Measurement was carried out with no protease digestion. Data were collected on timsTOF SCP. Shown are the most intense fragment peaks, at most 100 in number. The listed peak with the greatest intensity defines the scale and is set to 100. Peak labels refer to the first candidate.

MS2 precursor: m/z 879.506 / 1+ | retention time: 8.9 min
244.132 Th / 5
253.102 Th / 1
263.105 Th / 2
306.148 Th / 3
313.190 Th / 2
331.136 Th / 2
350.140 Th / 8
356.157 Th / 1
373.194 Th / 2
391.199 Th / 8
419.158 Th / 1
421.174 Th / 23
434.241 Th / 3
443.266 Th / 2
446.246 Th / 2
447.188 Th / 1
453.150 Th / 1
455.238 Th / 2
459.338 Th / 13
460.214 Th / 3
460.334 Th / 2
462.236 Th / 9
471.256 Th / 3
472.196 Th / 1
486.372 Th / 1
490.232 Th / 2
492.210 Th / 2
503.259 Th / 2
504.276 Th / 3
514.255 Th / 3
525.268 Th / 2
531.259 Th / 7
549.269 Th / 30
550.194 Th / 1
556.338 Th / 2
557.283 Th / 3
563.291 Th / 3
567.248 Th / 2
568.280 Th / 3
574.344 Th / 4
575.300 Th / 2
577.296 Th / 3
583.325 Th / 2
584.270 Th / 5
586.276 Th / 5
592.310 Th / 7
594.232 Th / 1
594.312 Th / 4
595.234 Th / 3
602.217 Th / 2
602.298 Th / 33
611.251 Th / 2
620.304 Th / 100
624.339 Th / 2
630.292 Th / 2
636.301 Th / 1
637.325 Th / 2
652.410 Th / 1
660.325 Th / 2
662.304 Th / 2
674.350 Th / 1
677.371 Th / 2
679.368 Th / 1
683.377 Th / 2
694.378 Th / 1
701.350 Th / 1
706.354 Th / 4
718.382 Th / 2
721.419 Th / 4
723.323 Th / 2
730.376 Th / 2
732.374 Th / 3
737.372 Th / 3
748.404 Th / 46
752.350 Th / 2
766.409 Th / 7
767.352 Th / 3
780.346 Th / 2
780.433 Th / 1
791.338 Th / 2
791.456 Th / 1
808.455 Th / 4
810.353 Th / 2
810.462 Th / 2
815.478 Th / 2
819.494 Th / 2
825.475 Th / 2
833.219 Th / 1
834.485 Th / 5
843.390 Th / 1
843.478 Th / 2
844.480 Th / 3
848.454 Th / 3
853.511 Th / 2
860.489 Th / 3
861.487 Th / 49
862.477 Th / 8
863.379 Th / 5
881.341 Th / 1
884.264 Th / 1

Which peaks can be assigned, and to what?
244.132: internal-DK, 263.105: internal-FD, 306.148: b3+, 350.140: internal-SFD, 391.199: internal-FDK, 421.174: b4+, 443.266: internal-DKAK, 459.338: y4+, 460.334: y4+ M+1, 462.236: internal-FDKA, 531.259: b5-H2O+, 549.269: b5+, 556.338: y5-H2O+, 574.344: y5+, 592.310: a6+, 602.298: b6-H2O+, 620.304: b6+, 721.419: y6+, 730.376: b7-H2O+, 748.404: b7+, 791.456: y7-NH3+, 808.455: y7+, 861.487: precursor-H2O+, 862.477: precursor-NH3+

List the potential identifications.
{"ASFDKAKL": "confident"}

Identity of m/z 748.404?
The peak at m/z 748.404 is b7+: the first 7 residues (ASFDKAK), charge 1+.

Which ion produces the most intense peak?
m/z 620.304 represents b6+, namely the first 6 residues (ASFDKA), charge 1+.

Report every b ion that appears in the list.
b3, b4, b5, b6 and b7.

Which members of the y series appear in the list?
y4, y5, y6 and y7.